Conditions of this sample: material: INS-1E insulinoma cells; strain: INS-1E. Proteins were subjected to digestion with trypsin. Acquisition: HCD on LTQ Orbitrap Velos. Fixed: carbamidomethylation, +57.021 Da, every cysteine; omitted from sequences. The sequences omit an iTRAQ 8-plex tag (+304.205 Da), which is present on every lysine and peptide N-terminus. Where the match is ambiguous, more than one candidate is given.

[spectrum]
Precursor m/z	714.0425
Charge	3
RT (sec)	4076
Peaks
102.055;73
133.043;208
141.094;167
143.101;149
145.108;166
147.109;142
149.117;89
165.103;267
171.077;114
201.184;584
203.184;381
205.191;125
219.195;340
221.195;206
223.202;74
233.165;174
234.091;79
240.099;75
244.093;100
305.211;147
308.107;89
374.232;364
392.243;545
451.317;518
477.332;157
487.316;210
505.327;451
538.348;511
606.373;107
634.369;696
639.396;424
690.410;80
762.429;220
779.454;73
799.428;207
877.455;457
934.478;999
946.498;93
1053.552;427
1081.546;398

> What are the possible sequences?
SLEQDGFLFCTSK
Conf.: near certain
Competing matches: nothing close

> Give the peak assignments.
102.055 → imm(E)
133.043 → imm(C(cam))
244.093 → int. QD
305.211 → whole tag
308.107 → int. FC
392.243 → b1
451.317 → y1
477.332 → a2
487.316 → b2-H2O
505.327 → b2
538.348 → y2
606.373 → a3
634.369 → b3
639.396 → y3
762.429 → b4
799.428 → y4
877.455 → b5
934.478 → b6
946.498 → y5
1053.552 → a7
1081.546 → b7